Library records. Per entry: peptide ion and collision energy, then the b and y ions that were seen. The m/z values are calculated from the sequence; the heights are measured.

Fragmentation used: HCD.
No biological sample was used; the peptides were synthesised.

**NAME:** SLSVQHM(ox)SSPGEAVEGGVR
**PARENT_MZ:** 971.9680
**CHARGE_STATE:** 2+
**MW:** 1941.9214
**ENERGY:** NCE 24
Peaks
175.119[191] y1
387.224[73] b4
388.230[319] y4
517.273[185] y5
652.341[424] b6
687.378[250] y7
714.830[712] y14++
778.860[314] y15++
799.377[280] b7
816.421[83] y8
828.394[377] y16++
871.910[612] y17++
873.442[81] y9
886.409[190] b8
970.495[1000] y10
973.441[646] b9
1057.527[387] y11
1144.559[549] y12
1291.595[421] y13
1426.663[160] b14
1428.654[303] y14
1555.706[221] b15
1556.712[166] y15
1768.817[92] b18

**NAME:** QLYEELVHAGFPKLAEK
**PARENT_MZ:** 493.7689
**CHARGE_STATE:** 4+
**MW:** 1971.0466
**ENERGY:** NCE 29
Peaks
147.113[643] y1
242.150[241] b2
343.216[199] y6++
347.193[188] y3
366.542[350] y10+++
437.259[234] y12+++
460.277[1000] y4
480.273[272] y13+++
480.779[311] y9++
523.287[221] y14+++
549.309[880] y10++
566.307[182] b15+++
577.642[682] y15+++
588.372[128] y5
598.843[391] y11++
609.321[192] b16+++
655.385[365] y12++
685.424[207] y6
719.906[662] y13++
784.428[553] y14++
889.514[188] y8
960.551[101] y9

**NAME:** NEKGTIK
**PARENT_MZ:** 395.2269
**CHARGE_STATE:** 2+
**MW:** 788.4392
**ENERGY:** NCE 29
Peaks
147.113[855] y1
244.093[194] b2
260.197[179] y2
273.684[50] y5++
338.205[122] y6++
361.245[59] y3
372.188[12] b3
418.266[606] y4
429.209[32] b4
530.257[231] b5
546.361[1000] y5
643.341[124] b6
675.404[504] y6

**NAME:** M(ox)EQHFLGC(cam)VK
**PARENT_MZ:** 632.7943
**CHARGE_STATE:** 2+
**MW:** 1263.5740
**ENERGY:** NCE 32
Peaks
147.113[665] y1
246.181[322] y2
277.085[216] b2
405.144[344] b3
406.212[107] y3
430.726[225] y7++
463.233[622] y4
542.203[205] b4
559.277[93] y9++
576.317[652] y5
689.271[226] b5
723.386[1000] y6
802.355[289] b6
859.377[221] b7
860.445[895] y7
988.503[217] y8
1019.407[196] b8
1117.546[71] y9
1118.476[59] b9

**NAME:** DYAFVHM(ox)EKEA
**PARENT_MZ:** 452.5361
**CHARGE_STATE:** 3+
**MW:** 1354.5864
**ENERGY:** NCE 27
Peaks
279.098[156] b2
347.193[24] y3
350.135[37] b3
380.668[144] y6++
430.203[217] y7++
476.235[11] y4
503.737[340] y8++
539.255[1000] y9++
569.255[18] b9++
620.787[31] y10++
623.271[54] y5
760.329[107] y6
859.398[66] y7

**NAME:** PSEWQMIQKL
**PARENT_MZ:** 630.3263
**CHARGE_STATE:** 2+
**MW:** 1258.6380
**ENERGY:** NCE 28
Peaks
132.102[576] y1
185.092[512] b2
260.197[1000] y2
314.135[626] b3
388.255[428] y3
500.214[294] b4
501.340[227] y4
628.273[696] b5
632.380[355] y5
759.313[857] b6
760.439[193] y6
872.397[470] b7
946.518[548] y7
1000.456[166] b8
1075.560[343] y8
1162.593[544] y9

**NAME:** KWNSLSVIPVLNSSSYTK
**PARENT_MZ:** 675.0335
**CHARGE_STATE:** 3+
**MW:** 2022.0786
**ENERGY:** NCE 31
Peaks
147.113[174] y1
158.094[34] b2++
248.160[94] y2
315.174[36] b5++
358.690[51] b6++
408.224[44] b7++
411.224[80] y3
498.256[114] y4
513.293[50] b9++
516.257[29] b4
548.288[534] y10++
585.288[76] y5
604.830[46] y11++
629.341[54] b5
672.320[184] y6
716.373[224] b6
786.363[421] y7
815.441[815] b7
899.447[516] y8
928.525[460] b8
998.515[152] y9
1095.568[1000] y10
1124.646[110] b10

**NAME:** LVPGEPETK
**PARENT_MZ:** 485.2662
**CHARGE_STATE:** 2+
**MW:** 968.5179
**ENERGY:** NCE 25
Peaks
147.113[3] y1
213.160[87] b2
248.160[28] y2
310.213[1] b3
379.190[1000] y7++
428.724[4] y8++
474.256[22] y4
603.298[6] y5
660.320[24] y6
757.373[282] y7
856.441[1] y8

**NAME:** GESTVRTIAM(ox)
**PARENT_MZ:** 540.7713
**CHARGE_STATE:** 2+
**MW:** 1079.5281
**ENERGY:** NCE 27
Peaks
166.053[1000] y1
187.071[549] b2
237.090[858] y2
274.103[106] b3
350.174[37] y3
366.188[16] b7++
404.223[23] y7++
447.739[101] y8++
451.222[52] y4
458.248[19] b9++
607.323[449] y5
630.321[90] b6
706.392[394] y6
731.368[95] b7
807.439[357] y7
844.452[610] b8
894.471[965] y8
915.489[665] b9

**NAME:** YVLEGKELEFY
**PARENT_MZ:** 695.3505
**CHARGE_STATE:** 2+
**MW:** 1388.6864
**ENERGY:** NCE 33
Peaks
182.081[482] y1
263.139[1000] b2
329.150[485] y2
376.223[162] b3
458.192[16] y3
505.266[65] b4
690.382[50] b6
819.425[124] b7
828.414[62] y6
885.435[325] y7
932.509[106] b8
1014.478[257] y8
1061.551[244] b9
1127.562[478] y9
1208.620[34] b10
1226.630[23] y10

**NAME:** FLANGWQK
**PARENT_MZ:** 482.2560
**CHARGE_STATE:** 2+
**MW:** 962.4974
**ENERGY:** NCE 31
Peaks
147.113[40] y1
261.160[251] b2
275.171[120] y2
316.661[3] y5++
332.197[24] b3
352.180[2] y6++
408.722[7] y7++
461.251[46] y3
503.261[2] b5
518.272[121] y4
632.315[182] y5
703.352[1000] y6
816.436[179] y7

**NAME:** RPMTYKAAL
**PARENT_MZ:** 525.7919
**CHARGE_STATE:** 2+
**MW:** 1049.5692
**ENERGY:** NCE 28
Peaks
132.102[115] y1
203.139[245] y2
254.161[16] b2
274.176[67] y3
385.202[29] b3
389.207[56] b6++
402.271[39] y4
424.726[744] b7++
447.741[12] y8++
460.245[1000] b8++
486.249[78] b4
649.313[360] b5
777.408[503] b6
848.445[275] b7
894.475[43] y8
919.482[38] b8

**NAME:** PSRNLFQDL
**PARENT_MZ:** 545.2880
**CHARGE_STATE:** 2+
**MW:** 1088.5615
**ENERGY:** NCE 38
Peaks
132.102[373] y1
185.092[32] b2
228.122[59] b4++
247.129[270] y2
284.664[315] b5++
341.193[177] b3
358.198[82] b6++
375.187[37] y3
422.227[75] b7++
455.236[499] b4
479.741[78] b8++
568.320[930] b5
715.389[1000] b6
843.447[265] b7
905.484[38] y7
958.474[314] b8
992.516[150] y8

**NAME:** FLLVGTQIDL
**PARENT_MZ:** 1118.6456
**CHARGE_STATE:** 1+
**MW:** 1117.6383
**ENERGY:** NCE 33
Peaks
132.102[17] y1
247.129[76] y2
261.160[1000] b2
374.244[723] b3
473.312[125] b4
488.271[46] y4
530.334[56] b5
589.319[12] y5
631.381[49] b6
646.341[54] y6
745.409[32] y7
759.440[68] b7
858.493[12] y8
872.524[28] b8